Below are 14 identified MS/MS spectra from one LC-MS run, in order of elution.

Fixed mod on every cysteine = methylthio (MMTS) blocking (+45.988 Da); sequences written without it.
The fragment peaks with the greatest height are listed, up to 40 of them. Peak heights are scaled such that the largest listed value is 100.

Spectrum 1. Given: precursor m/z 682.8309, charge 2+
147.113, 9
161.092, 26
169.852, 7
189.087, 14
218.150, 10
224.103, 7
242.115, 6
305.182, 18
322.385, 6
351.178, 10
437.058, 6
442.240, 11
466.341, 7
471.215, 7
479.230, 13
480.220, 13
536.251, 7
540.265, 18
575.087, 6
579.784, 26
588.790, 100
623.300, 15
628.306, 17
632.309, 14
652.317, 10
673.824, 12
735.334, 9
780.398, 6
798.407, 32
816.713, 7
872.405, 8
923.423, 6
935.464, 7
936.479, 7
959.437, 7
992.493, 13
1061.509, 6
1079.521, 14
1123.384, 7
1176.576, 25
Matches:
* TSPSGHGIGEHSAK, 0.99
Peak identities: [(588.790, "y(12)²⁺"), (798.407, "y(8)"), (579.784, "y(12)-H2O²⁺"), (161.092, "a(2)"), (1176.576, "y(12)"), (305.182, "y(3)"), (540.265, "y(11)²⁺"), (628.306, "y(6)"), (623.300, "y(13)-H2O²⁺"), (1079.521, "y(11)"), (189.087, "b(2)"), (632.309, "y(13)²⁺"), (992.493, "y(10)"), (673.824, "p-H2O²⁺"), (442.240, "y(4)"), (218.150, "y(2)"), (147.113, "y(1)"), (224.103, "int PSG-H2O"), (935.464, "y(9)"), (923.423, "b(10)"), (1061.509, "y(11)-H2O"), (242.115, "int PSG"), (780.398, "y(8)-H2O")]

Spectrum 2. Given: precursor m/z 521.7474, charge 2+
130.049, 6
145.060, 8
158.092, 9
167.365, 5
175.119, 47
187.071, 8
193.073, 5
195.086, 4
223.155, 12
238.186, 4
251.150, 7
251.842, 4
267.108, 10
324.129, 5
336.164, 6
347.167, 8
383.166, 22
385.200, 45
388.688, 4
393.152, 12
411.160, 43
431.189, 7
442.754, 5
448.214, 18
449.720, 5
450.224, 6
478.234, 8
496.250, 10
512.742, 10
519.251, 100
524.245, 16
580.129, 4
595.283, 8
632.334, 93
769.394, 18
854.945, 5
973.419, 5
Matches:
* SGEHLATGDR, 0.99
Peak identities: [(519.251, "y(5)"), (632.334, "y(6)"), (175.119, "y(1)"), (385.200, "y(7)²⁺"), (411.160, "b(4)"), (383.166, "a(4)"), (448.214, "y(4)"), (769.394, "y(7)"), (524.245, "b(5)"), (223.155, "int HL-CO"), (393.152, "b(4)-H2O"), (512.742, "p-H2O²⁺"), (496.250, "a(5)"), (267.108, "int EH"), (158.092, "y(1)-NH3"), (145.060, "b(2)"), (187.071, "int GE"), (478.234, "y(9)²⁺"), (595.283, "b(6)"), (347.167, "y(3)"), (431.189, "y(4)-NH3"), (251.150, "int HL"), (450.224, "y(8)²⁺ 13C"), (324.129, "int GEH"), (449.720, "y(8)²⁺")]

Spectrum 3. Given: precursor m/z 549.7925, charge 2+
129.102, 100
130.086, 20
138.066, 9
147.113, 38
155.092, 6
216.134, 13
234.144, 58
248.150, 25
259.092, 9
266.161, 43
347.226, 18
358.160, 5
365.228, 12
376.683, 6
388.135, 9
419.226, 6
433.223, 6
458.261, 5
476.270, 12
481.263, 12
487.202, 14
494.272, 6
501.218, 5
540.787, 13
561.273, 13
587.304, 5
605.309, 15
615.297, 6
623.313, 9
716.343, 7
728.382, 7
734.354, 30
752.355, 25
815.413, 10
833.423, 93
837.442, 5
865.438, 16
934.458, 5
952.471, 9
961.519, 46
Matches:
* HKVEEELSK, 0.99
Peak identities: [(129.102, "y(1)-H2O"), (833.423, "y(7)"), (234.144, "y(2)"), (961.519, "y(8)"), (266.161, "b(2)"), (147.113, "y(1)"), (734.354, "y(6)"), (752.355, "b(6)"), (248.150, "b(2)-H2O"), (130.086, "y(1)-NH3"), (347.226, "y(3)"), (865.438, "b(7)"), (605.309, "y(5)"), (487.202, "int VEEE"), (216.134, "y(2)-H2O"), (540.787, "p-H2O²⁺"), (481.263, "y(8)²⁺"), (365.228, "b(3)"), (476.270, "y(4)"), (815.413, "y(7)-H2O"), (952.471, "b(8)"), (259.092, "int EE"), (388.135, "int EEE"), (623.313, "b(5)"), (716.343, "y(6)-H2O"), (433.223, "b(7)²⁺"), (376.683, "b(6)²⁺"), (494.272, "b(4)"), (587.304, "y(5)-H2O"), (837.442, "a(7)"), (458.261, "y(4)-H2O"), (501.218, "int EEEL"), (358.160, "int VEE"), (934.458, "b(8)-H2O")]

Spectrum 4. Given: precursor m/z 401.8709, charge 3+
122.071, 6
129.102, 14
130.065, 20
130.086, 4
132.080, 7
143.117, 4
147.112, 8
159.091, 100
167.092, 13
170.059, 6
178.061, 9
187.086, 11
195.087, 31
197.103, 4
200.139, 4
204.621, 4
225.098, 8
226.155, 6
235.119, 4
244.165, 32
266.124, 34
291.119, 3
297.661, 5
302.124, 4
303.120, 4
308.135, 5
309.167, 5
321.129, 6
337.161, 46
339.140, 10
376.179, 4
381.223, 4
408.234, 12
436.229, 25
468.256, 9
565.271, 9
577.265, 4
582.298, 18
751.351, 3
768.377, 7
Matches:
* GHAAVWNSHPK, 0.99
Peak identities: [(159.091, "immonium W"), (337.161, "b(4)"), (266.124, "b(3)"), (244.165, "y(2)"), (195.087, "b(2)"), (436.229, "b(5)"), (582.298, "y(5)"), (129.102, "y(1)-H2O"), (167.092, "a(2)"), (408.234, "a(5)"), (339.140, "int NSH"), (468.256, "y(4)"), (565.271, "y(5)-NH3"), (225.098, "int SH"), (147.112, "y(1)"), (768.377, "y(6)"), (321.129, "int NSH-H2O"), (226.155, "y(2)-H2O"), (309.167, "a(4)"), (376.179, "y(6)-NH3²⁺"), (130.086, "y(1)-NH3"), (197.103, "int SH-CO"), (235.119, "int HP"), (381.223, "y(3)"), (751.351, "y(6)-NH3")]

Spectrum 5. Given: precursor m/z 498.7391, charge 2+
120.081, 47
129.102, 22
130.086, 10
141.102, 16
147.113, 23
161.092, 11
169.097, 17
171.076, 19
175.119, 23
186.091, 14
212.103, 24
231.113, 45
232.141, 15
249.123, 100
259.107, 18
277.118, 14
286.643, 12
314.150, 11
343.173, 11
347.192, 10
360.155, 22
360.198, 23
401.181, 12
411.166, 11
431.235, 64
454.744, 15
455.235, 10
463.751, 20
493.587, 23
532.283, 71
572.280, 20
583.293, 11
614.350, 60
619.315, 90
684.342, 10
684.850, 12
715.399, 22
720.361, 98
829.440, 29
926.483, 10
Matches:
* EFTSTAQGR, 0.99
Peak identities: [(249.123, "a(2)"), (720.361, "y(7)"), (619.315, "y(6)"), (532.283, "y(5)"), (431.235, "y(4)"), (120.081, "immonium F"), (175.119, "y(1)"), (360.198, "y(3)"), (360.155, "b(3)-H2O"), (259.107, "b(2)-H2O"), (232.141, "y(2)"), (277.118, "b(2)"), (343.173, "y(3)-NH3")]

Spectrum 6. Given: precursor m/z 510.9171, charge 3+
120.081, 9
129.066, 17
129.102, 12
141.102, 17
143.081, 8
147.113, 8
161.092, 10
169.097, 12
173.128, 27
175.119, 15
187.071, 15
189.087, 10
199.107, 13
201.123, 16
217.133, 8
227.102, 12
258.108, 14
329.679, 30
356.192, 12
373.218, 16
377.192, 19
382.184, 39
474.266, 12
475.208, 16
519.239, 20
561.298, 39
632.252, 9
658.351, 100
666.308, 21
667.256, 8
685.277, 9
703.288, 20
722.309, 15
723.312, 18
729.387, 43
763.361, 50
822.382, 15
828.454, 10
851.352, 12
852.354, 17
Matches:
* STGEEQAVAPSTPTR, 0.99
Peak identities: [(658.351, "y(6)"), (729.387, "y(7)"), (561.298, "y(5)"), (329.679, "y(6)²⁺"), (703.288, "b(7)"), (141.102, "int AP-CO"), (373.218, "y(3)"), (175.119, "y(1)"), (187.071, "int GE"), (199.107, "int TP"), (474.266, "y(4)"), (169.097, "int AP"), (356.192, "y(3)-NH3"), (161.092, "a(2)"), (828.454, "y(8)"), (189.087, "b(2)"), (685.277, "b(7)-H2O"), (632.252, "b(6)")]
Probable second peptide in the scan: AGEPFGGEEK (2+), giving b(2) 129.066, y(1) 147.113, b(3) 258.108, y(5) 519.239, y(6) 666.308, y(7) 763.361

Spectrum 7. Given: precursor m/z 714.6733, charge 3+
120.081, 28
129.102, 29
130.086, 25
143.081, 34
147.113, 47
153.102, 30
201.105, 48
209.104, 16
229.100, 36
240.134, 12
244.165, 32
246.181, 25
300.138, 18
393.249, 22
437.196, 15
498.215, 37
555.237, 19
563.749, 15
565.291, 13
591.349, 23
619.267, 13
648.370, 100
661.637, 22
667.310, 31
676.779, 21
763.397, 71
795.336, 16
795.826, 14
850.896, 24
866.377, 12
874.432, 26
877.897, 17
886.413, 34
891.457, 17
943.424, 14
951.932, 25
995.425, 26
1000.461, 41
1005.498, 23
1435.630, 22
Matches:
* AAPMAHKDEGENQDGPTFVK, 0.90
Peak identities: [(648.370, "y(6)"), (763.397, "y(7)"), (201.105, "int PM-CO"), (147.113, "y(1)"), (1000.461, "y(18)²⁺"), (229.100, "int PM"), (143.081, "b(2)"), (886.413, "y(16)²⁺"), (667.310, "y(18)³⁺"), (129.102, "y(1)-H2O"), (120.081, "immonium F"), (874.432, "y(8)-NH3"), (130.086, "y(1)-NH3"), (246.181, "y(2)"), (951.932, "y(17)²⁺"), (850.896, "y(15)²⁺"), (591.349, "y(5)"), (1005.498, "y(9)"), (393.249, "y(3)"), (1435.630, "y(13)"), (300.138, "int APM"), (877.897, "y(16)-NH3²⁺"), (891.457, "y(8)"), (209.104, "int AH"), (437.196, "int PMAH"), (943.424, "y(17)-NH3²⁺"), (565.291, "int PMAHK"), (240.134, "b(3)"), (866.377, "b(17)-H2O²⁺")]

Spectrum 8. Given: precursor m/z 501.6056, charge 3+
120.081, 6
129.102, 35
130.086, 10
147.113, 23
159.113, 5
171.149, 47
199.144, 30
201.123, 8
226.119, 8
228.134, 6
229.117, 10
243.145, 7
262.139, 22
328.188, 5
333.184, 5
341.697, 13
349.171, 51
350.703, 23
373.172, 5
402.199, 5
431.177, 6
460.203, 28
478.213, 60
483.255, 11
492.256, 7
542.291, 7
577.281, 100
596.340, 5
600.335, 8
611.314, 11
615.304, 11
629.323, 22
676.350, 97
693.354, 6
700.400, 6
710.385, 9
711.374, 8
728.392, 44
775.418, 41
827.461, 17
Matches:
* LNKGESVVVVESDK, 0.99
Peak identities: [(577.281, "y(5)"), (676.350, "y(6)"), (478.213, "y(4)"), (349.171, "y(3)"), (171.149, "int VV-CO"), (728.392, "b(7)"), (775.418, "y(7)"), (129.102, "y(1)-H2O"), (199.144, "int VV"), (460.203, "y(4)-H2O"), (147.113, "y(1)"), (262.139, "y(2)"), (629.323, "b(6)"), (827.461, "b(8)"), (611.314, "b(6)-H2O"), (229.117, "int VE"), (130.086, "y(1)-NH3"), (710.385, "b(7)-H2O"), (201.123, "int VE-CO"), (542.291, "b(5)"), (243.145, "int NK"), (228.134, "b(2)"), (700.400, "a(7)"), (431.177, "int VESD"), (328.188, "int VVE"), (402.199, "int KGES"), (373.172, "int GESV")]

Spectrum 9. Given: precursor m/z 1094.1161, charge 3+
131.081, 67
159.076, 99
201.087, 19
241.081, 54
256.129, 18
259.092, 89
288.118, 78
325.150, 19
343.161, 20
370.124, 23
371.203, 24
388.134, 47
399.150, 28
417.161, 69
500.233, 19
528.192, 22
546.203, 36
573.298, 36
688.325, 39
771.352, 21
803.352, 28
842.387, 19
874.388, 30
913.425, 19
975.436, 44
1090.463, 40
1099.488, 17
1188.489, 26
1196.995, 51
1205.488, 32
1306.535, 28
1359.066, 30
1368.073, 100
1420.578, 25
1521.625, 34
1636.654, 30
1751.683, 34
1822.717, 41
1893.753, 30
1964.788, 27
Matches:
* SAEEEPASSPTTEAAADDTNTDDTADDTTHSK, 0.99
Peak identities: [(1368.073, "y(27)²⁺"), (159.076, "b(2)"), (259.092, "int EE"), (288.118, "b(3)"), (417.161, "b(4)"), (131.081, "a(2)"), (241.081, "int EE-H2O"), (1196.995, "y(23)²⁺"), (388.134, "int EEE"), (975.436, "y(9)"), (1822.717, "y(17)"), (1090.463, "y(10)"), (688.325, "y(6)"), (546.203, "b(5)"), (573.298, "y(5)"), (1521.625, "y(14)"), (1751.683, "y(16)"), (1205.488, "y(11)"), (1636.654, "y(15)"), (1359.066, "y(27)-H2O²⁺"), (1893.753, "y(18)"), (874.388, "y(8)"), (399.150, "b(4)-H2O"), (803.352, "y(7)"), (1306.535, "y(12)"), (1964.788, "y(19)"), (1188.489, "y(23)-NH3²⁺"), (1420.578, "y(13)"), (371.203, "y(3)"), (370.124, "int EEE-H2O"), (528.192, "b(5)-H2O"), (343.161, "int PASS"), (201.087, "int AE"), (500.233, "int PTTEA"), (256.129, "int PAS")]

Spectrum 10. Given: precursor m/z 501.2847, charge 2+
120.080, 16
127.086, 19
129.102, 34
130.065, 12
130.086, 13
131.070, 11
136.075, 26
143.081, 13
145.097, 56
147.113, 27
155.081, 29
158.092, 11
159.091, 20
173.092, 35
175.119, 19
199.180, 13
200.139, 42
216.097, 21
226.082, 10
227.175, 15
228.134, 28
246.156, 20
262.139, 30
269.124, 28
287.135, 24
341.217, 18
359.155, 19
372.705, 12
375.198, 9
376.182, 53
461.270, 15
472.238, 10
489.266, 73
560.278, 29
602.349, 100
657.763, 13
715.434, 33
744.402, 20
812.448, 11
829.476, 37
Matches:
* ATNILLNDK, 0.99
Peak identities: [(602.349, "y(5)"), (489.266, "y(4)"), (145.097, "a(2)"), (376.182, "y(3)"), (200.139, "int NI-CO"), (829.476, "y(7)"), (173.092, "b(2)"), (129.102, "y(1)-H2O"), (715.434, "y(6)"), (262.139, "y(2)"), (155.081, "b(2)-H2O"), (228.134, "int NI"), (269.124, "b(3)-H2O"), (147.113, "y(1)"), (287.135, "b(3)"), (216.097, "int TN"), (359.155, "y(3)-NH3"), (341.217, "int NIL"), (227.175, "int IL"), (130.086, "y(1)-NH3"), (199.180, "int IL-CO"), (812.448, "y(7)-NH3"), (472.238, "y(4)-NH3")]

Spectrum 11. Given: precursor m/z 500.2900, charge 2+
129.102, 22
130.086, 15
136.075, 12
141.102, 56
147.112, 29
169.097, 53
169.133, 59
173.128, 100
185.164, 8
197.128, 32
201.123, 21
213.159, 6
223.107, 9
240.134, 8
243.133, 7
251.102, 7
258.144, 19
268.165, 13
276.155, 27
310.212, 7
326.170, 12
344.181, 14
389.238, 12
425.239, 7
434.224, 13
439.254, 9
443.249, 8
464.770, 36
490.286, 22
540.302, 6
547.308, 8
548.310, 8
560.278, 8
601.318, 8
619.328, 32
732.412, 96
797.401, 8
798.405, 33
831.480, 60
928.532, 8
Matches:
* APVIETIEK, 0.99
Peak identities: [(732.412, "y(6)"), (831.480, "y(7)"), (169.133, "int PV-CO"), (141.102, "a(2)"), (169.097, "b(2)"), (464.770, "y(8)²⁺"), (197.128, "int PV"), (619.328, "y(5)"), (147.112, "y(1)"), (276.155, "y(2)"), (129.102, "y(1)-H2O"), (490.286, "y(4)"), (258.144, "y(2)-H2O"), (130.086, "y(1)-NH3"), (344.181, "int IET"), (268.165, "b(3)"), (326.170, "int IET-H2O"), (389.238, "y(3)"), (439.254, "int PVIE"), (928.532, "y(8)"), (185.164, "int VI-CO"), (601.318, "y(5)-H2O"), (443.249, "int VIET"), (243.133, "int IE"), (310.212, "int PVI"), (540.302, "int PVIET"), (213.159, "int VI")]

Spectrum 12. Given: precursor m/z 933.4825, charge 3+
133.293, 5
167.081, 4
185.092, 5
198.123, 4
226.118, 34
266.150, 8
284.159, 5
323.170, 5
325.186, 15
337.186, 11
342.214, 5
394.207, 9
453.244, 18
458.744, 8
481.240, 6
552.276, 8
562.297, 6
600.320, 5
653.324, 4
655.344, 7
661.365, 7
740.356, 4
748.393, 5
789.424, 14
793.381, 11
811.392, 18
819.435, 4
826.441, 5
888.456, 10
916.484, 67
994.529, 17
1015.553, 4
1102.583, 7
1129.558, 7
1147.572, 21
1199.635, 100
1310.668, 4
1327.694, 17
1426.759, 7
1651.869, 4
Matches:
* ATSPPQASAPPAAPQVQPSVPASQVASTR, 0.90
Peak identities: [(1199.635, "y(12)"), (916.484, "y(9)"), (226.118, "int PQ"), (1147.572, "b(13)"), (811.392, "b(9)"), (453.244, "int PQVQ"), (994.529, "y(20)²⁺"), (1327.694, "y(13)"), (325.186, "int PQV"), (793.381, "b(9)-H2O"), (337.186, "int APPA"), (394.207, "int PPQA"), (266.150, "int APP"), (552.276, "int PPQASA"), (458.744, "y(9)²⁺"), (1129.558, "b(13)-H2O"), (655.344, "y(13)-H2O²⁺"), (1102.583, "y(11)"), (661.365, "y(6)"), (1426.759, "y(14)"), (562.297, "int PPAAPQ"), (481.240, "int PPQAS"), (826.441, "y(16)²⁺"), (323.170, "int PPQ"), (185.092, "int SP"), (748.393, "y(7)"), (600.320, "y(12)²⁺"), (284.159, "int PSV"), (1310.668, "y(13)-NH3"), (653.324, "b(7)"), (819.435, "y(8)"), (167.081, "int SP-H2O"), (740.356, "b(8)"), (1651.869, "y(16)"), (1015.553, "y(10)"), (198.123, "int PQ-CO")]

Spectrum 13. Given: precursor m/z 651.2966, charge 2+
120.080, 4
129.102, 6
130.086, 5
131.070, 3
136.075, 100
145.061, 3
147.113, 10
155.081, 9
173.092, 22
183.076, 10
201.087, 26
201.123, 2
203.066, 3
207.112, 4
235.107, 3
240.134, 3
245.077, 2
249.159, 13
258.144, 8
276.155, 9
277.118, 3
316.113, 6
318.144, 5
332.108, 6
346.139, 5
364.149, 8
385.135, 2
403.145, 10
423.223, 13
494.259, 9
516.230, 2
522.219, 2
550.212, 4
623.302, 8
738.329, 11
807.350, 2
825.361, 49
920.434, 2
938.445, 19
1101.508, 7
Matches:
* EAYLSDEAFEK, 0.99
Peak identities: [(136.075, "immonium Y"), (825.361, "y(7)"), (201.087, "b(2)"), (173.092, "a(2)"), (938.445, "y(8)"), (423.223, "y(3)"), (738.329, "y(6)"), (403.145, "int SDEA"), (183.076, "b(2)-H2O"), (147.113, "y(1)"), (494.259, "y(4)"), (276.155, "y(2)"), (623.302, "y(5)"), (258.144, "y(2)-H2O"), (364.149, "b(3)"), (1101.508, "y(9)"), (129.102, "y(1)-H2O"), (332.108, "int SDE"), (316.113, "int DEA"), (346.139, "b(3)-H2O"), (130.086, "y(1)-NH3"), (120.080, "immonium F"), (207.112, "int AY-CO"), (203.066, "int SD"), (277.118, "int FE"), (235.107, "int AY"), (807.350, "y(7)-H2O"), (245.077, "int DE"), (201.123, "int LS"), (920.434, "y(8)-H2O")]

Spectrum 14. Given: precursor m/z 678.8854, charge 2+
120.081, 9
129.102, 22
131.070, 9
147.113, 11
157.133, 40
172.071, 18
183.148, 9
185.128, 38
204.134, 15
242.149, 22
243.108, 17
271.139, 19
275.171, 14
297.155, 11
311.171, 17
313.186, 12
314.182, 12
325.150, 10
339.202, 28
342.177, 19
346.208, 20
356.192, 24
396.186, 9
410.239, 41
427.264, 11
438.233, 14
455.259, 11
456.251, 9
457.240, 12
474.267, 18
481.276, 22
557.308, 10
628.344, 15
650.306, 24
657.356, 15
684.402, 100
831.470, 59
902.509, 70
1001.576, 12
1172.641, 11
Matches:
* LAGNVAFPIQAAGK, 0.99
Peak identities: [(684.402, "y(7)"), (902.509, "y(9)"), (831.470, "y(8)"), (410.239, "int PIQA"), (157.133, "a(2)"), (185.128, "b(2)"), (339.202, "int PIQ"), (356.192, "b(4)"), (129.102, "y(1)-H2O"), (242.149, "b(3)"), (481.276, "int PIQAA"), (346.208, "y(4)"), (342.177, "int AGNV"), (271.139, "int GNV"), (474.267, "y(5)"), (172.071, "int GN"), (243.108, "int AGN"), (204.134, "y(2)"), (275.171, "y(3)"), (438.233, "b(5)-NH3"), (1001.576, "y(10)"), (457.240, "y(5)-NH3"), (313.186, "int IQA"), (427.264, "a(5)"), (1172.641, "y(12)"), (455.259, "b(5)"), (147.113, "y(1)"), (120.081, "immonium F")]

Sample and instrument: Organism: Marchantia polymorpha. Digest: trypsin. Spectra were recorded on Orbitrap Exploris 480 using HCD fragmentation.